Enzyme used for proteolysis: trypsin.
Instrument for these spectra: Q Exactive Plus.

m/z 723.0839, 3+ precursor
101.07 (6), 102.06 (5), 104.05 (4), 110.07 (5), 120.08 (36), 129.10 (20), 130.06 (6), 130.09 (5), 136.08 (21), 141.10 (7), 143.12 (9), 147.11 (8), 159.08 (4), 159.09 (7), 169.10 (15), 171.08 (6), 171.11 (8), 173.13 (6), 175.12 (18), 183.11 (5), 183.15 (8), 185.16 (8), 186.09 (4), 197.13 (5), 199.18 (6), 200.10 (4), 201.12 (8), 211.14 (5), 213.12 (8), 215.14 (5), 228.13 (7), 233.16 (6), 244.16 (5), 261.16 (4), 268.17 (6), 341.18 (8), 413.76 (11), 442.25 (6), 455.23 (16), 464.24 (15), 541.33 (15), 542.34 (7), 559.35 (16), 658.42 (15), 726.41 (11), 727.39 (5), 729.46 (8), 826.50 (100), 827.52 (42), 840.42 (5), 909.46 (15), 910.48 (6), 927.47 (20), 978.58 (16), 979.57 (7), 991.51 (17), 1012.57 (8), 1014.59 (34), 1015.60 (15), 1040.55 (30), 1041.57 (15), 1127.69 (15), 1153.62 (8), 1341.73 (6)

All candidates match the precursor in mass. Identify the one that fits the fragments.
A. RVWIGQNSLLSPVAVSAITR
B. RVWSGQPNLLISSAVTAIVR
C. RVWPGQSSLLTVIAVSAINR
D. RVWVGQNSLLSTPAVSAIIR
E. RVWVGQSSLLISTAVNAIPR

D
The b and y ions that match come to 2 for A, 5 for B, 2 for C, 15 for D and 4 for E.

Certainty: almost certain, 99%
Peak assignments: imm Q (101.07); b2-NH3²⁺ (120.08); PA-CO internal (141.10); AV-CO internal (143.12); SA internal (159.08); imm W (159.09); PA internal (169.10); AV internal (171.11); SL-CO internal (173.13); y1 (175.12); SL-H2O internal (183.11); GQ internal (186.09); SL internal (201.12); b3-NH3²⁺ (213.12); PAV internal (268.17); y8²⁺ (413.76); b3 (442.25); b8-H2O²⁺ (455.23); b8²⁺ (464.24); b4 (541.33); y5-NH3 (542.34); y5 (559.35); y6 (658.42); b6 (726.41); y7 (729.46); y8 (826.50); b7 (840.42); b8-H2O (909.46); b8 (927.47); y10 (1014.59); b9 (1040.55); y11 (1127.69); b12 (1341.73)